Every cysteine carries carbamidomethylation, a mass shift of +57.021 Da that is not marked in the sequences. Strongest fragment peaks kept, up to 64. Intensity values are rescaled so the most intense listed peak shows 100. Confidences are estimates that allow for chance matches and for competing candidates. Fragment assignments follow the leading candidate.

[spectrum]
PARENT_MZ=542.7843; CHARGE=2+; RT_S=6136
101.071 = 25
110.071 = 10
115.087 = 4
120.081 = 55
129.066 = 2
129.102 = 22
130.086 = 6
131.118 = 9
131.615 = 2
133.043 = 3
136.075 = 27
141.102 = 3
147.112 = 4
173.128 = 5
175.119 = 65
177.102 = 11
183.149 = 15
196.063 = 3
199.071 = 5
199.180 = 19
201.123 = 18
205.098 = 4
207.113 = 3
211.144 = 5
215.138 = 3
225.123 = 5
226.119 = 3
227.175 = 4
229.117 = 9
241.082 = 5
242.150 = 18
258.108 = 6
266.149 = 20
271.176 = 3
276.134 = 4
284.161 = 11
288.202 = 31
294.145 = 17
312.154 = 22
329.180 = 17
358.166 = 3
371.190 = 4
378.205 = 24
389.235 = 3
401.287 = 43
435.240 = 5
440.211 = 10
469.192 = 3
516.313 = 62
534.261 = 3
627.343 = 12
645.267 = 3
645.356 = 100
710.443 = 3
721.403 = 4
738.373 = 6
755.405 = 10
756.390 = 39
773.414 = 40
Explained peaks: y1 175.119, y2 288.202, y3 401.287, y4 516.313, y5 645.356, y6 773.414, b2 199.071, b3 312.154, b4 440.211, y2-NH3 271.176, y5-H2O 627.343, y6-H2O 755.405, y6-NH3 756.390, y6-H2O++ 378.205, y7-NH3++ 435.240, b3-H2O 294.145, a3 284.161, internal-SL-CO 173.128, internal-LL-CO 199.180, internal-SL 201.123, internal-LL 227.175, internal-DL 229.117, internal-LQ 242.150, internal-QE 258.108, internal-SLQ 329.180, internal-LQE 371.190, immonium Q 101.071
Possible peptides:
1) (pyro)-QSLQEDLLR - firm, 99%
Matched intensity: 71%; Bond coverage: 7 of 8; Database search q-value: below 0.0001; Neutral mass: 1083.554 Da; Order taken from the database: Q1-S2

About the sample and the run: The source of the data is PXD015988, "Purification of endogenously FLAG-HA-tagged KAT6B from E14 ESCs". Organism of origin: Mus musculus. Conditions of this sample: strain: E14 embryonic stem cells; material: nuclear extract; genotype: endogenous N-terminal FLAG-HA-tagged Kat6b; treatment: FLAG affinity purification, bait KAT6B; extract: anti-FLAG pull-down eluate, in-gel trypsin digest. Proteolysis: trypsin. MS instrument: Orbitrap Fusion Lumos | fragmentation: HCD.